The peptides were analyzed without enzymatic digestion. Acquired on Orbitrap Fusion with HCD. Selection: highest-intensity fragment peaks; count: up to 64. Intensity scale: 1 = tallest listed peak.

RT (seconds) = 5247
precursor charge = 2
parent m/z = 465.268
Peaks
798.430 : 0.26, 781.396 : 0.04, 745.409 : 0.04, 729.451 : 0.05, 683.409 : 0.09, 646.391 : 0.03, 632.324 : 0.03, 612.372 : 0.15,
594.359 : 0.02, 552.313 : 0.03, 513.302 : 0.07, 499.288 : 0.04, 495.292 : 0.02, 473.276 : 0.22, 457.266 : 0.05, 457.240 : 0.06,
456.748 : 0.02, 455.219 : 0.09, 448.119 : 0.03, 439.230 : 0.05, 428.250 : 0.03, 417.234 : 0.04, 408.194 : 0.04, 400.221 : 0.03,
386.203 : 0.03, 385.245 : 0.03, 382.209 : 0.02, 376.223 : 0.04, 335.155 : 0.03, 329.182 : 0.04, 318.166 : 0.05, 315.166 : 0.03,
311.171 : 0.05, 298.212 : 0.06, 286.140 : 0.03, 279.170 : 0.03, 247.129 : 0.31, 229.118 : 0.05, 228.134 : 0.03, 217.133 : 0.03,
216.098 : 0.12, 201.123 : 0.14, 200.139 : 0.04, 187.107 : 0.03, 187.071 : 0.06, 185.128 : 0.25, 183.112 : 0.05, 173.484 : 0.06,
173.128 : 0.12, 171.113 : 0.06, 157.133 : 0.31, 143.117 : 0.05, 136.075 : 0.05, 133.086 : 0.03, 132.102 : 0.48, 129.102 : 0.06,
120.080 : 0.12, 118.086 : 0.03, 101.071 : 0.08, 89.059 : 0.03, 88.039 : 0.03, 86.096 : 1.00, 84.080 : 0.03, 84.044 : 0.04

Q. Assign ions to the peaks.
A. 132.102 = y1 +L, 247.129 = y2 +D, 318.166 = y3 +A, 417.234 = y4 +V, 632.324 = y6 +SQ, 745.409 = y7 +L, 185.128 = b2 +AL, 298.212 = b3 +L, 385.245 = b4 +S, 513.302 = b5 +Q, 612.372 = b6 +V, 683.409 = b7 +A, 798.430 = b8 +D, 229.118 = y2-H2O, 495.292 = b5-H2O, 594.359 = b6-H2O, 157.133 = a2, 143.117 = VA-CO internal, 171.113 = VA internal, 173.128 = LS-CO internal, 183.112 = LS-H2O internal, 187.071 = AD internal, 200.139 = QV-CO internal, 201.123 = LS internal, 216.098 = SQ internal, 228.134 = QV internal, 286.140 = VAD internal, 311.171 = LSQ-H2O internal, 315.166 = SQV internal, 329.182 = LSQ internal, 386.203 = SQVA internal, 428.250 = LSQV internal, 84.044 = imm(Q-NH3), 86.096 = imm(L/I), 88.039 = imm(D), 101.071 = imm(Q)

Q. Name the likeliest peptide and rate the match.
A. ALLSQVADL (99%)

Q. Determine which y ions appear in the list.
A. y1, y2, y3, y4, y6 and y7.

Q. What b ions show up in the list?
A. b2, b3, b4, b5, b6, b7 and b8.